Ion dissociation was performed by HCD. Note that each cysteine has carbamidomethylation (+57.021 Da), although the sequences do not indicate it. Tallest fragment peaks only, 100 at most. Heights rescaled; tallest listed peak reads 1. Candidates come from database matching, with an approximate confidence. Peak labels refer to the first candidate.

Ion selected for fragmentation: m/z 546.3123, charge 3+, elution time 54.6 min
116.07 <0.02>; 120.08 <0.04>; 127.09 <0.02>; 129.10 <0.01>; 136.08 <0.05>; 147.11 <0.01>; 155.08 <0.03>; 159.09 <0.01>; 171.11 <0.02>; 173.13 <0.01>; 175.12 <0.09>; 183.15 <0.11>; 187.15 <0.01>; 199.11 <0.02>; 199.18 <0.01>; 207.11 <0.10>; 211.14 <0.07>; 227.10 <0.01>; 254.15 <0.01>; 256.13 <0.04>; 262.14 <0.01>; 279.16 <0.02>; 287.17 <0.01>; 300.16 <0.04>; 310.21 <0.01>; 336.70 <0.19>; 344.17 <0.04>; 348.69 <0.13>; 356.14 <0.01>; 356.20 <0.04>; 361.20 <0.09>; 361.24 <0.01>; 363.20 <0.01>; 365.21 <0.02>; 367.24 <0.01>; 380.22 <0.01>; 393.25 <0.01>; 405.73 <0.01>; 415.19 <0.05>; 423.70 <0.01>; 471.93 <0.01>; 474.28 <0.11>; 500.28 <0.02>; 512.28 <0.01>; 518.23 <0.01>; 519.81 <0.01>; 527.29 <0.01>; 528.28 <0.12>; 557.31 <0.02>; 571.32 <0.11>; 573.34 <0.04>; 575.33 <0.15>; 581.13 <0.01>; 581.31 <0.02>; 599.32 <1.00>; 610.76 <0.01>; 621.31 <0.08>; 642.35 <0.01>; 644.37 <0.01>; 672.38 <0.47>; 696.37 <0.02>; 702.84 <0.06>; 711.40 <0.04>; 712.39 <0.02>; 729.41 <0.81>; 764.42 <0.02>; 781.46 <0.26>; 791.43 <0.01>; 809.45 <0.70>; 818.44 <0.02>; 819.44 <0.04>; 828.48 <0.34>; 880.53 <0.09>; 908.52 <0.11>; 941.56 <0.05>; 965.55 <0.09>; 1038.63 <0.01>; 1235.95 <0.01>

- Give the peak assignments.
  127.09: int GP-CO; 155.08: int GP; 159.09: immonium W; 171.11: int PT-CO; 175.12: y1; 183.15: int PL-CO; 199.11: int PT; 211.14: int PL; 254.15: int VGP; 256.13: b4-NH3++; 279.16: y4-H2O++; 300.16: b5++; 310.21: int PLV; 336.70: y5++; 344.17: y2-NH3; 348.69: b6++; 356.20: y6-H2O++; 361.20: y2; 365.21: y6++; 367.24: int PLVG; 405.73: y7-H2O++; 415.19: b3; 474.28: y3; 500.28: a4; 519.81: y9++; 528.28: b4; 571.32: a5; 575.33: y4; 581.31: b5-H2O; 599.32: b5; 672.38: y5; 696.37: b6; 711.40: y6-H2O; 729.41: y6; 781.46: a7; 809.45: b7; 828.48: y7; 880.53: a8; 908.52: b8; 941.56: y8; 965.55: b9

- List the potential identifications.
  REELAPLVGPTLWR
P(correct): 99%

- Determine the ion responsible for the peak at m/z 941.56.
  The ion y8 gives the peak at m/z 941.56; it corresponds to the last 8 residues (LVGPTLWR), charge 1+.

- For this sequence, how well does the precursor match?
  Referenced to the computed m/z of 546.3105, the error is +3.3 ppm.

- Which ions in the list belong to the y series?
  y1, y2, y3, y4, y5, y6, y7, y8 and y9.